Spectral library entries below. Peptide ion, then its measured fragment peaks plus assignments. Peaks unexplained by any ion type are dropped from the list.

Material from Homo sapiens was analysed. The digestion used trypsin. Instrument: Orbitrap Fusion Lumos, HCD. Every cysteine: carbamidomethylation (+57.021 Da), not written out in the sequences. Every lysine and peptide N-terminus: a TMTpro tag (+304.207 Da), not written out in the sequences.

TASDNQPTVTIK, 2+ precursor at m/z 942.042
305.21	119	tag ion
406.26	200	b1
451.32	581	y1
477.30	177	b2
564.40	278	y2
665.45	676	y3
679.36	514	b4
793.40	235	b5
893.47	231	a6
921.46	999	b6
933.03	229	p-H2O^2+
962.62	736	y6
1119.56	197	b8
1200.62	172	b9-H2O
1204.72	205	y8
1218.63	243	b9
1319.67	177	b10
ID confidence: 99%

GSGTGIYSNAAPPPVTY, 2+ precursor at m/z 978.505
167.12	46	int. PP-CO
169.13	52	int. PV-CO
195.11	66	int. PP
197.13	56	int. PV
283.13	90	y2
294.18	88	int. PPV
298.18	59	int. PVT
305.21	39	tag ion
391.23	171	int. PPPV
449.27	35	b2
479.25	110	y4
492.28	71	int. PPPVT
576.30	777	y5
607.34	41	b4
664.36	146	b5
673.36	999	y6
749.45	87	a6
777.44	273	b6
940.51	175	b7
1027.54	84	b8
1113.59	39	a9
1123.57	55	b9-H2O
1141.58	264	b9
1184.62	113	a10
1212.62	531	b10
1255.66	93	a11
1265.65	43	b11-H2O
1266.63	44	b11-NH3
1283.66	512	b11
ID confidence: 99%

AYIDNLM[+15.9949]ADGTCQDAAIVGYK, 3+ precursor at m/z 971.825
289.10	83	int. CQ
315.13	46	int. QDA
376.25	117	b1
404.12	147	int. CQD
451.32	359	y1
475.16	61	int. CQDA
539.32	147	b2
614.38	271	y2
652.40	208	b3
671.41	999	y3
767.43	260	b4
770.47	780	y4
881.47	395	b5
883.56	283	y5
954.59	163	y6
966.56	66	a6
994.55	459	b6
1025.63	103	y7
1077.59	101	b7-CH4SO
1140.66	59	y8
1141.59	419	b7
1148.63	44	b8-CH4SO
1212.63	234	b8
1263.65	72	b9-CH4SO
1327.65	273	b9
1384.68	98	b10
1467.71	63	b11-H2O
1485.72	162	b11
ID confidence: 99%

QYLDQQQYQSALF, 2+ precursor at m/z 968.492
136.08	403	Y immonium
244.09	153	int. DQ
257.12	185	int. QQ
279.17	126	y2
292.13	177	int. QY
372.15	87	int. DQQ
433.27	430	b1
596.34	520	b2
709.42	999	b3
824.45	949	b4
952.51	739	b5
1052.57	97	a6
1080.56	794	b6
1180.63	106	a7
1208.62	875	b7
1343.69	103	a8
1371.69	285	b8
ID confidence: 99%

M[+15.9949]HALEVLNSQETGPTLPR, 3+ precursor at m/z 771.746
272.17	189	y2
295.16	414	b2^2+
330.68	560	b3^2+
387.22	322	b4^2+
451.74	999	b5^2+
469.28	111	y4-NH3
501.27	341	b6^2+
583.36	112	y5
589.31	115	b2
640.38	180	y6
660.35	90	b3
741.43	271	y7
838.47	55	b5-CH4SO
870.47	237	y8
902.47	110	b5
981.50	59	y9-NH3
998.53	140	y9
1001.54	84	b6
1085.56	255	y10
1182.58	106	y11-NH3
1199.60	389	y11
1295.66	71	y12-NH3
1312.68	198	y12
1411.75	63	y13
1412.76	74	y13 isotope
ID confidence: 99%

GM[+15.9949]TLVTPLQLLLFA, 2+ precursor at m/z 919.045
237.12	39	y2
312.19	49	int. TPL
339.20	602	int. PLQ
355.23	36	int. LQL
440.25	121	int. TPLQ
452.29	102	int. PLQL
610.32	59	b3
723.40	157	b4
758.47	58	b5-CH4SO
822.47	482	b5
859.52	111	b6-CH4SO
905.51	124	b6-H2O
923.52	999	b6
1133.66	118	b8
1261.72	84	b9
1374.80	35	b10
ID confidence: 99%